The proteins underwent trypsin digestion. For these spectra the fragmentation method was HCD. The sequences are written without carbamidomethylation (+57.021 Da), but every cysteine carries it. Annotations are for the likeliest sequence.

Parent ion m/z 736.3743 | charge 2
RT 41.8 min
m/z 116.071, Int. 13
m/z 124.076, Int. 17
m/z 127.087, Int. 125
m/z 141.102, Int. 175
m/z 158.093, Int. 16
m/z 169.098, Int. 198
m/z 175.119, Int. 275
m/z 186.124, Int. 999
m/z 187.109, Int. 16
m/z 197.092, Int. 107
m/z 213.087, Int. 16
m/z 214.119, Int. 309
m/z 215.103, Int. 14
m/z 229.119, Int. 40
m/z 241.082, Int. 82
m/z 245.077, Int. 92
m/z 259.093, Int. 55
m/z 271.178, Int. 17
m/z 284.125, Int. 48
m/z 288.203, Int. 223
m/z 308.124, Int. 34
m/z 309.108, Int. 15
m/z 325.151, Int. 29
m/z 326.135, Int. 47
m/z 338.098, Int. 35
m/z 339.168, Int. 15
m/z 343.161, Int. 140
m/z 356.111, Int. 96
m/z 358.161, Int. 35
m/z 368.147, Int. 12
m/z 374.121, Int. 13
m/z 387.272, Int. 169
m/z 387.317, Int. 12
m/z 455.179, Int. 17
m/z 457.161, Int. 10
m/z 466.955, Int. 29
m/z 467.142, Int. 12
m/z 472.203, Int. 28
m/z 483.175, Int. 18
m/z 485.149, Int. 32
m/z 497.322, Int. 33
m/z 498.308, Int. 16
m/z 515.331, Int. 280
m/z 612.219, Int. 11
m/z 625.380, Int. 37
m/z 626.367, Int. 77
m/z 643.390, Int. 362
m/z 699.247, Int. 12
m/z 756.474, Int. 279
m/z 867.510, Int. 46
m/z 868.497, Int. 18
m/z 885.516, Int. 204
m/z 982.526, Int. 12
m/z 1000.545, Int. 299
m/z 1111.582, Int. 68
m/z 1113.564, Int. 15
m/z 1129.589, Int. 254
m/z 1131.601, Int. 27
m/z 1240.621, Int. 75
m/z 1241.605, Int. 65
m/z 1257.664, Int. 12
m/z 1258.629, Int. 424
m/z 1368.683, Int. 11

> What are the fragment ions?
y1 = 175.119, y2 = 288.203, y3 = 387.272, y4 = 515.331, y5 = 643.390, y6 = 756.474, y7 = 885.516, y8 = 1000.545, y9 = 1129.589, y10 = 1258.629, b2 = 214.119, b3 = 343.161, b4 = 472.203, y1-NH3 = 158.093, y2-NH3 = 271.178, y4-H2O = 497.322, y4-NH3 = 498.308, y5-NH3 = 626.367, y7-H2O = 867.510, y7-NH3 = 868.497, y8-H2O = 982.526, y9-H2O = 1111.582, y10-H2O = 1240.621, y10-NH3 = 1241.605, b2-NH3 = 197.092, b3-H2O = 325.151, b3-NH3 = 326.135, b4-NH3 = 455.179, b6-NH3 = 699.247, a2 = 186.124, internal-VE = 229.119, internal-EQ[+0.9840]-H2O = 241.082, internal-Q[+0.9840]D = 245.077, internal-EQ[+0.9840] = 259.093, internal-EQ[+0.9840]D-H2O = 356.111, internal-VEQ[+0.9840] = 358.161, internal-EQ[+0.9840]D = 374.121

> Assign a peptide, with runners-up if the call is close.
#1 NVEQ[+0.9840]DELQQVIR - near certain, 99%